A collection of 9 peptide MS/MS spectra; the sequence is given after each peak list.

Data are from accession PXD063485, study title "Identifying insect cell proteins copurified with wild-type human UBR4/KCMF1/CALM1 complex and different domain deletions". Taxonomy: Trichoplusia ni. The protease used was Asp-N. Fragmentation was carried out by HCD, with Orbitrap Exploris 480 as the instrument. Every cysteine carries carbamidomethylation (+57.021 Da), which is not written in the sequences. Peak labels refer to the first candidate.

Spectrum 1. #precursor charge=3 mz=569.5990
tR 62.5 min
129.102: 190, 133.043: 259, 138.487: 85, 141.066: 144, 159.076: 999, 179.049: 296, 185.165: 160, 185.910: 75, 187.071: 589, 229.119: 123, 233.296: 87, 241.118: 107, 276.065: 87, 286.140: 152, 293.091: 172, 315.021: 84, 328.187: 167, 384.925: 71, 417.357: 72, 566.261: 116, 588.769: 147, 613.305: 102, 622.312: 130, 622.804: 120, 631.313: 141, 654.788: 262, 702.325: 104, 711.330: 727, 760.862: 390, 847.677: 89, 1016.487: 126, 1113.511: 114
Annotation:
179.049	y1
293.091	y2
654.788	y10 2+
711.330	y11 2+
760.862	y12 2+
187.071	b2
286.140	b3
276.065	y2-NH3
702.325	y11-H2O 2+
159.076	a2
229.119	internal-LD
328.187	internal-VLD
133.043	Imm-C(cam)
Proposed peptide: DAVLDVVRKECENC
ID confidence: 90%
Mods: only the fixed ones
Monoisotopic mass: 1705.7764 Da
Error: -0.7 ppm
Explained intensity: 67%
Backbone bonds with an ion: 5 of 13

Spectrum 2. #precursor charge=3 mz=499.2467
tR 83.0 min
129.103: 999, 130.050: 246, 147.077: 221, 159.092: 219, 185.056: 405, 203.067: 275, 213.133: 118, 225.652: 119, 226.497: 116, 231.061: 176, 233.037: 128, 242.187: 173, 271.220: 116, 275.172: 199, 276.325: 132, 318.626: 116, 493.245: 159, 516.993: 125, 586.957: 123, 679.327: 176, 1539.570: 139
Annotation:
147.077	y1
275.172	y2
493.245	y4
679.327	y5
231.061	b2
130.050	y1-NH3
203.067	a2
159.092	Imm-W
Proposed peptide: DDMTLKIWSMKQ
ID confidence: 90%
Mods: none
Monoisotopic mass: 1494.7211 Da
Error: -1.9 ppm
Explained intensity: 37%
Backbone bonds with an ion: 5 of 11
Protein match: F-box-like/WD repeat-containing protein TBL1XR1 (LOC113492719, A0A7E5VCX7)
Residues: 360-371
Organism: Trichoplusia ni

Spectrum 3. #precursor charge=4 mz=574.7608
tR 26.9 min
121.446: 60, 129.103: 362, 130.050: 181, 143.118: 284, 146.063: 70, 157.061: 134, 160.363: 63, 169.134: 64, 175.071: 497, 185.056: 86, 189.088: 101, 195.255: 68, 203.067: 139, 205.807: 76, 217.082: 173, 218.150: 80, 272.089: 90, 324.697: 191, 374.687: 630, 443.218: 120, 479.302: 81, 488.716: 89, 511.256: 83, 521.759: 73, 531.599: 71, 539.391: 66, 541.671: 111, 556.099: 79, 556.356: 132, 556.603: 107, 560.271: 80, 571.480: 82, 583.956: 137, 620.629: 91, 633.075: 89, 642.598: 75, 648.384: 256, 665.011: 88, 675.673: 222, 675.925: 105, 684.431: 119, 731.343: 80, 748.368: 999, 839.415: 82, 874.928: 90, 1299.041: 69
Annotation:
443.218	y3
748.368	y6
374.687	y6 2+
839.415	y15 2+
874.928	y16 2+
203.067	b2
731.343	y6-NH3
185.056	b2-H2O
272.089	b3-H2O
175.071	a2
189.088	internal-ST
217.082	internal-SE
Proposed peptide: DSSEEANSTKESSPVPAHHRM
ID confidence: 90%
Mods: none
Monoisotopic mass: 2295.0186 Da
Error: -2.0 ppm
Explained intensity: 44%
Backbone bonds with an ion: 5 of 20
Protein match: CLIP-associating protein isoform X1 (LOC113500354, A0A7E5W8E6)
Residues: 1142-1162
Organism: Trichoplusia ni

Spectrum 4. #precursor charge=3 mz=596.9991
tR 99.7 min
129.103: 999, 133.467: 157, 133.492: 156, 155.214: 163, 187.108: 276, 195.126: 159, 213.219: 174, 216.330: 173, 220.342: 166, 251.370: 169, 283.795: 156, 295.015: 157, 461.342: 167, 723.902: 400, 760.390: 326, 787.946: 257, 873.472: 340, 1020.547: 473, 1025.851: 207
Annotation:
760.390	y6
873.472	y7
1020.547	y8
723.902	y12 2+
787.946	y13 2+
187.108	a2
Proposed peptide: DVKGQLKFLEELDRV
ID confidence: 90%
Mods: none
Monoisotopic mass: 1787.9781 Da
Error: -1.5 ppm
Explained intensity: 41%
Backbone bonds with an ion: 5 of 14
Protein match: Transcription initiation factor TFIID subunit 4 isoform X1 (LOC113504292, A0A7E5WNR5)
Residues: 751-765
Organism: Trichoplusia ni

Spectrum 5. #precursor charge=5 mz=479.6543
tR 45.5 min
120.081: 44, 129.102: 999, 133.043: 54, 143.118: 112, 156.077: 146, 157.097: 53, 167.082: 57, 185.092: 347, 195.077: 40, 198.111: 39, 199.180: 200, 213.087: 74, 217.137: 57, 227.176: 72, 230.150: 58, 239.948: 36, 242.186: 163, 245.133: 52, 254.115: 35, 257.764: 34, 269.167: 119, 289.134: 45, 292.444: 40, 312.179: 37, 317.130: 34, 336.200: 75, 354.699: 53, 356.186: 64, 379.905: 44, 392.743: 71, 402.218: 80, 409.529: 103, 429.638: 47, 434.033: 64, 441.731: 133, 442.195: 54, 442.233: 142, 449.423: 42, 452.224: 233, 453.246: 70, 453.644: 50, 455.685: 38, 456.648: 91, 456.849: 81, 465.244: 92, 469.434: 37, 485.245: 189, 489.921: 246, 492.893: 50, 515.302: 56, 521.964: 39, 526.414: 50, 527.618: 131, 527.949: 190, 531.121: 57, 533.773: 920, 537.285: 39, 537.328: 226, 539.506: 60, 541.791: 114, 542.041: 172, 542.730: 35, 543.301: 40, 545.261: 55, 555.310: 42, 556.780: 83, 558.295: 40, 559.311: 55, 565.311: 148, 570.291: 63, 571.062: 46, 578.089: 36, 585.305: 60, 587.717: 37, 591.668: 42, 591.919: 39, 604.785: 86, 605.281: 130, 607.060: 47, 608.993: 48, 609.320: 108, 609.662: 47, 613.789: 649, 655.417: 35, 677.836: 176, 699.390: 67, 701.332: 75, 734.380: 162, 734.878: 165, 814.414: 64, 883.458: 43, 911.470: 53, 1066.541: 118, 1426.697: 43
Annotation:
156.077	y1
312.179	y2
537.328	y4
269.167	y4 2+
354.699	y6 2+
441.731	y8 2+
485.245	y9 2+
1066.541	y10
533.773	y10 2+
356.186	y10 3+
613.789	y11 2+
409.529	y11 3+
677.836	y12 2+
452.224	y12 3+
734.380	y13 2+
489.921	y13 3+
527.618	y14 3+
565.311	y15 3+
608.993	y16 3+
456.648	y20 5+
213.087	b2
442.195	b4
570.291	b5
701.332	b6
814.414	b7
604.785	y11-H2O 2+
605.281	y11-NH3 2+
195.077	b2-H2O
185.092	a2
199.180	internal-LI-CO
217.137	internal-ML-CO
227.176	internal-LI
230.150	internal-TK
242.186	internal-LK
245.133	internal-ML
289.134	internal-KC
402.218	internal-LKC
515.302	internal-ILKC
699.390	internal-PQTKML
133.043	Imm-C(cam)
442.233	y8 2+ iso1
456.849	y20 5+ iso1
527.949	y14 3+ iso1
734.878	y13 2+ iso1
Proposed peptide: DPQTKMLILKCPSSSGNPKRH
ID confidence: 99%
Mods: only the fixed ones
Monoisotopic mass: 2393.2308 Da
Error: +1.8 ppm
Explained intensity: 64%
Backbone bonds with an ion: 16 of 20
Protein match: Protein LSM12 homolog A-like (LOC113491639, A0A7E5V8A1)
Residues: 33-53
Organism: Trichoplusia ni

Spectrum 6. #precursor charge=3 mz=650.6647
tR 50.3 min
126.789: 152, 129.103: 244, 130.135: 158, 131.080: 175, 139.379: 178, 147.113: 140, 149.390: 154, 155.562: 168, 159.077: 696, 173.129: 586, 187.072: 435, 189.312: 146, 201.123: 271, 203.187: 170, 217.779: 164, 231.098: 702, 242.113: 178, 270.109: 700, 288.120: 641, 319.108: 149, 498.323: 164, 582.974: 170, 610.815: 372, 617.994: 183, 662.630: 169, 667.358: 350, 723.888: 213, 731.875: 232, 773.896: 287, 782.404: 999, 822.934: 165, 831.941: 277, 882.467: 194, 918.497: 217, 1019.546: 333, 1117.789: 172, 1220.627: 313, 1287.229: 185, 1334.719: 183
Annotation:
918.497	y8
1019.546	y9
1220.627	y11
610.815	y11 2+
667.358	y12 2+
731.875	y13 2+
782.404	y14 2+
831.941	y15 2+
882.467	y16 2+
187.072	b2
288.120	b3
773.896	y14-NH3 2+
822.934	y15-H2O 2+
270.109	b3-H2O
159.077	a2
173.129	internal-TV-CO
201.123	internal-TV
231.098	internal-TE
Proposed peptide: DATVTEISNTTKNRETVA
ID confidence: 90%
Mods: none
Monoisotopic mass: 1948.9702 Da
Error: +1.1 ppm
Explained intensity: 68%
Backbone bonds with an ion: 8 of 17

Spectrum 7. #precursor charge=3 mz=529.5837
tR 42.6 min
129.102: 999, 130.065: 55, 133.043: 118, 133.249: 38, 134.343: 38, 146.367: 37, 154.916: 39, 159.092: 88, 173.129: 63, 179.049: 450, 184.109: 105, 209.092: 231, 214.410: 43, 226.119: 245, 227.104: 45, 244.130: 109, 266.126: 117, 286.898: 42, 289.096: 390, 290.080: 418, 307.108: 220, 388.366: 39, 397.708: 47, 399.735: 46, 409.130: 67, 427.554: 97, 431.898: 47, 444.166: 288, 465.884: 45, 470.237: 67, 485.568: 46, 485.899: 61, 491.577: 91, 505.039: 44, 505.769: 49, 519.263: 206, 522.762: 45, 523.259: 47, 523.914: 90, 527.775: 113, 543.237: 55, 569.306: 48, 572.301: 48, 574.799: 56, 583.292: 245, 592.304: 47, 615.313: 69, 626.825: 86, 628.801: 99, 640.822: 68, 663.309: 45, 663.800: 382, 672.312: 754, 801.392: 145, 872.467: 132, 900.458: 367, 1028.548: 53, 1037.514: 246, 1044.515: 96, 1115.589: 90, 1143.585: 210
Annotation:
179.049	y1
307.108	y2
444.166	y3
543.237	y4
628.801	y9 2+
672.312	y10 2+
244.130	b2
1044.515	b8
522.762	b8 2+
1143.585	b9
572.301	b9 2+
640.822	b10 2+
289.096	y2-H2O
290.080	y2-NH3
663.309	y10-H2O 2+
663.800	y10-NH3 2+
226.119	b2-H2O
227.104	b2-NH3
1115.589	a9
523.914	precursor-NH3 3+
266.126	internal-HQ
133.043	Imm-C(cam)
159.092	Imm-W
523.259	b8 2+ iso1
Proposed peptide: DKSIREEWVHQC
ID confidence: 99%
Mods: only the fixed ones
Monoisotopic mass: 1585.7307 Da
Error: -0.9 ppm
Explained intensity: 52%
Backbone bonds with an ion: 6 of 11
Protein match: Protein virilizer (LOC113498227, A0A7E5W057)
Residues: 662-673
Organism: Trichoplusia ni

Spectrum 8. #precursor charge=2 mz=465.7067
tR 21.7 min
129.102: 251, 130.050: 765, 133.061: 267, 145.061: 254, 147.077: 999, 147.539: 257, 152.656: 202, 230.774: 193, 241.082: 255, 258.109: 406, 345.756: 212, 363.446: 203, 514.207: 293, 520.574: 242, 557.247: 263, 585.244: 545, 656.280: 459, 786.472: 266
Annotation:
147.077	y1
514.207	b5
585.244	b6
656.280	b7
130.050	y1-NH3
258.109	y2-NH3
145.061	a2
557.247	a6
Proposed peptide: DGGFHAAQQ
ID confidence: 99%
Mods: none
Monoisotopic mass: 929.3991 Da
Error: -0.3 ppm
Explained intensity: 63%
Backbone bonds with an ion: 4 of 8
Protein match: HECT-type E3 ubiquitin transferase (LOC113492745, A0A7E5VD20)
Residues: 232-240
Organism: Trichoplusia ni

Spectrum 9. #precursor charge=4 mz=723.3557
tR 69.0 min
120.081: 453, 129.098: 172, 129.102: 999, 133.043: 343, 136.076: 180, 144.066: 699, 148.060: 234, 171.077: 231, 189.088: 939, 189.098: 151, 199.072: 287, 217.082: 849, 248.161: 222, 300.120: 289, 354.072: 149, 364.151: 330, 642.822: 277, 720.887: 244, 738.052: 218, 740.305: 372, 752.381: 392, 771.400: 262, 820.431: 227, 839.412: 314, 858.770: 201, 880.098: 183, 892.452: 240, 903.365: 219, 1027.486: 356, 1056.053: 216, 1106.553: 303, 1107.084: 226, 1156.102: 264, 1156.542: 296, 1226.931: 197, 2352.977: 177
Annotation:
248.161	y2
752.381	y7
839.412	y8
1027.486	y10
1156.542	y11
642.822	y12 2+
1056.053	y19 2+
1106.553	y20 2+
738.052	y20 3+
1156.102	y21 2+
217.082	b2
129.102	y1-H2O
199.072	b2-H2O
300.120	b3-H2O
189.088	a2
364.151	internal-TDF
120.081	Imm-F
Proposed peptide: DTTDFVTTEKQNLIKESTSSTTSQTK
ID confidence: 90%
Mods: none
Monoisotopic mass: 2889.4091 Da
Error: -5.3 ppm
Explained intensity: 60%
Backbone bonds with an ion: 10 of 25
Protein match: Titin isoform X1 (LOC113495447, A0A7E5VNR1)
Residues: 744-769
Organism: Trichoplusia ni